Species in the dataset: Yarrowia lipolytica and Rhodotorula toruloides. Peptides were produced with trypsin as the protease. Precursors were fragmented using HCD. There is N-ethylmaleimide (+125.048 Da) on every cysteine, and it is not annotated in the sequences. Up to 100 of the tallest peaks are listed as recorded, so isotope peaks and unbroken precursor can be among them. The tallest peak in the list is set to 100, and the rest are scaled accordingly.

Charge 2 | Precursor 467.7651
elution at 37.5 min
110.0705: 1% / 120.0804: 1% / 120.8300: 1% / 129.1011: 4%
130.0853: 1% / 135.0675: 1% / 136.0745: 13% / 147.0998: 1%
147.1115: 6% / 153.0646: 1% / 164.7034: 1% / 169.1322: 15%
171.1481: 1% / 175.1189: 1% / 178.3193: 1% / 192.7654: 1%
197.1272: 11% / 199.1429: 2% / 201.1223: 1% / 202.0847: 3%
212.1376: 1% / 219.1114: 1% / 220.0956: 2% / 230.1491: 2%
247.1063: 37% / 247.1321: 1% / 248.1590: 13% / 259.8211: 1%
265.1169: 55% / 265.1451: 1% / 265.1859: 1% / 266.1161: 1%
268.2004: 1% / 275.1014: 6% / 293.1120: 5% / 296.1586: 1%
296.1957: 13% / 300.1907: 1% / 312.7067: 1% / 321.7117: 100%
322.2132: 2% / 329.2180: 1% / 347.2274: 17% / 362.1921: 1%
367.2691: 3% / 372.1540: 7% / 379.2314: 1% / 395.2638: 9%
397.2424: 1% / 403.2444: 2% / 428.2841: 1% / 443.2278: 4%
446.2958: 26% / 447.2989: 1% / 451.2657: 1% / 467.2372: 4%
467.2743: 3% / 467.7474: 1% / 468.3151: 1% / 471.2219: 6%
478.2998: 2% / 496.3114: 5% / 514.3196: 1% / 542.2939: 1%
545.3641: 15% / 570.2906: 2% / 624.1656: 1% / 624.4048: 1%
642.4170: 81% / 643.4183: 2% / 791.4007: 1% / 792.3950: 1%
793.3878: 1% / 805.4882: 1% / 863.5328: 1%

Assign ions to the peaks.
m/z 147.11: y1 +K
m/z 248.16: y2 +T
m/z 347.23: y3 +V
m/z 446.30: y4 +V
m/z 545.36: y5 +V
m/z 642.42: y6 +P
m/z 321.71: y6^2
m/z 403.24: y7^2 +Y
m/z 293.11: b2 +EY
m/z 129.10: y1-H2O
m/z 130.09: y1-NH3
m/z 230.15: y2-H2O
m/z 329.22: y3-H2O
m/z 428.28: y4-H2O
m/z 624.40: y6-H2O
m/z 312.71: y6-H2O^2
m/z 275.10: b2-H2O
m/z 372.15: b3-H2O
m/z 471.22: b4-H2O
m/z 570.29: b5-H2O
m/z 265.12: a2
m/z 169.13: internal-PV-CO
m/z 171.15: internal-VV-CO
m/z 197.13: internal-PV
m/z 199.14: internal-VV
m/z 201.12: internal-VT
m/z 296.20: internal-PVV
m/z 300.19: internal-VVT
m/z 395.26: internal-PVVV
m/z 496.31: internal-PVVVT
m/z 136.07: Y immonium
m/z 322.21: y6^2 iso1
m/z 447.30: y4 iso1
m/z 643.42: y6 iso1

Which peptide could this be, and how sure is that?
EYPVVVTK
Reliability: high, 99%

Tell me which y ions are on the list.
y1, y2, y3, y4, y5, y6 and y7.

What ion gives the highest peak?
Ion y6^2 is the peak at m/z 321.7117: the last 6 residues (PVVVTK), charge 2+.

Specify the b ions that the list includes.
b2.